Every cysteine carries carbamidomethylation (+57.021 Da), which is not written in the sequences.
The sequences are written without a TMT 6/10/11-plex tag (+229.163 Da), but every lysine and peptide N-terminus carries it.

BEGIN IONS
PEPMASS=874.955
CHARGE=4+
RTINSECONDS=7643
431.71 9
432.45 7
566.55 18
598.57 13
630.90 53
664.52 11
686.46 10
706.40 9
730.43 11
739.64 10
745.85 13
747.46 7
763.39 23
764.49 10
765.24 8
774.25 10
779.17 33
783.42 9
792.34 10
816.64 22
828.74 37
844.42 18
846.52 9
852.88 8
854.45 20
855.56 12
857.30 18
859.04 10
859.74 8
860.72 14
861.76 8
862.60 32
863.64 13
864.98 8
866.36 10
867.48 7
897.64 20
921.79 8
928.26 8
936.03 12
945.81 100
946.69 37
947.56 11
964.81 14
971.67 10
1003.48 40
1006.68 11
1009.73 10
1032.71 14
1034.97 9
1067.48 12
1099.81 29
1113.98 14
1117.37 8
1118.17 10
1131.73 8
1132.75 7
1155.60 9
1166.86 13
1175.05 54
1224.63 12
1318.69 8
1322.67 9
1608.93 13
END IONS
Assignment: VSTFVVSTVNTQDPHVNAFFQECQKR
ID confidence: 99%
PTMs: only the fixed ones; Theoretical neutral mass: 3495.7975 Da; Source protein: Dedicator of cytokinesis protein 10 (DOCK10, Q96BY6); Residues: 845-870; Organism: Homo sapiens; Neutral mass: 3495.791 Da; Stretches of unproven order: V1-F4, S7-T8, N17-A18, F20-R26
Assigned peaks: 630.90 is y13 3+ | 664.52 is b4 | 686.46 is y8 2+ | 763.39 is b5 | 764.49 is b5 isotope | 779.17 is y10 2+ | 816.64 is y18 3+ | 828.74 is y11 2+ | 852.88 is b14 2+ | 862.60 is b6 | 863.64 is b6 isotope | 921.79 is b15 2+ | 945.81 is y13 2+ | 1003.48 is y14 2+ | 1032.71 is b8-H2O | 1067.48 is y15 2+ | 1117.37 is y16 2+ | 1131.73 is b9-H2O | 1175.05 is y17 2+ | 1224.63 is y7

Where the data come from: The biological source of the sample is Homo sapiens. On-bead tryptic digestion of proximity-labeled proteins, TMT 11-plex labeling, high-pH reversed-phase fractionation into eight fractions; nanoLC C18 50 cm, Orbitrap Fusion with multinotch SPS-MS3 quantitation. The protease used was trypsin. Mass spectrometer: Orbitrap Fusion. Fragmentation method: CID. Low-resolution MS/MS; allow 0.5 m/z on fragment masses.